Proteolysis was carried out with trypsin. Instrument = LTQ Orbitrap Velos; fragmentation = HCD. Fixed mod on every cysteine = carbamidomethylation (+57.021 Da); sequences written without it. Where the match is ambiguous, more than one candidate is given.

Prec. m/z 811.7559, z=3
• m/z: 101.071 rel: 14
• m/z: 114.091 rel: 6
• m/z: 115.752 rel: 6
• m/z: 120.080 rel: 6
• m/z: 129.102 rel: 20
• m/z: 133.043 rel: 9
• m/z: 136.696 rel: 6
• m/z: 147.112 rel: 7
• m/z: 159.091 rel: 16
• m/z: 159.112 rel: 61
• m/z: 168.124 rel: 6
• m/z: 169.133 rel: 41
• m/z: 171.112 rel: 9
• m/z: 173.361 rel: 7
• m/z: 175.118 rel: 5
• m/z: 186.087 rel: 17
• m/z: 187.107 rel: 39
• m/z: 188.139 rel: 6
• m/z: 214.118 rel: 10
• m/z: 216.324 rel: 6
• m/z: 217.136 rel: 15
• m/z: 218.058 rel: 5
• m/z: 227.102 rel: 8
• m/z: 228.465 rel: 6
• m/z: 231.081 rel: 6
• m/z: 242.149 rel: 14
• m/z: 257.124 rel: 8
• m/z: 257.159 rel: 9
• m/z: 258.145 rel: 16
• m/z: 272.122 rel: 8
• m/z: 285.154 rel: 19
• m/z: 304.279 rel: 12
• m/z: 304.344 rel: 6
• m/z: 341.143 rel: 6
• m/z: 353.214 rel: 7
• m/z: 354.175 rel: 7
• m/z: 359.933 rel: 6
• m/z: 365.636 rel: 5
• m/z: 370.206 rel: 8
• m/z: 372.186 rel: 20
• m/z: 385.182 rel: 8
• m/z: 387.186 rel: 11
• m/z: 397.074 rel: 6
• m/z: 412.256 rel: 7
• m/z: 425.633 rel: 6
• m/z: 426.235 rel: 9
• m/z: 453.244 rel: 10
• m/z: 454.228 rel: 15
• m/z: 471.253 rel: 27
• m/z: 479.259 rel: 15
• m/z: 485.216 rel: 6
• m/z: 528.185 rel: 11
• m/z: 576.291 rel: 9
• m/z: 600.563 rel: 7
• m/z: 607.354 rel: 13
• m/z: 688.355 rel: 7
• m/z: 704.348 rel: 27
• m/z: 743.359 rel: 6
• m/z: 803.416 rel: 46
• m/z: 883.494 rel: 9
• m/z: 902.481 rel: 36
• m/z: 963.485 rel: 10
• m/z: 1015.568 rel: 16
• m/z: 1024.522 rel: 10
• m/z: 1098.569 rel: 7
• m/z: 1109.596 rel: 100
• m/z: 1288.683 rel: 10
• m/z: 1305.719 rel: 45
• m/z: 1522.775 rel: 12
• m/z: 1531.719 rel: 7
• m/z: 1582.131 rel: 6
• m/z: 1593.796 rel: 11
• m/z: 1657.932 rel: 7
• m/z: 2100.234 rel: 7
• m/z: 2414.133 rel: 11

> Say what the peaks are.
147.112  y1 +K
479.259  y4 +GFQ
607.354  y5 +K
883.494  y7 +YI
1109.596  y9 +PE
1305.719  y11 +PV
1522.775  y13 +GC
1593.796  y14 +A
187.107  b2 +SV
258.145  b3 +A
372.186  b4 +N
471.253  b5 +V
129.102  y1-H2O
257.159  y2-H2O
1288.683  y11-NH3
354.175  b4-H2O
453.244  b5-H2O
454.228  b5-NH3
159.112  a2
171.112  int VA
186.087  int AN
214.118  int NV
218.058  int GC
227.102  int PE
242.149  int IQ
257.124  int QQ
285.154  int VAN
370.206  int IQQ
385.182  int QQAG
101.071  imm. Q
120.080  imm. F
133.043  imm. C(cam)

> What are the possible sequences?
  SVANVIQQAGCPVPEYIKGFQK 99%

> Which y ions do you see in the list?
y1, y4, y5, y7, y9, y11, y13 and y14.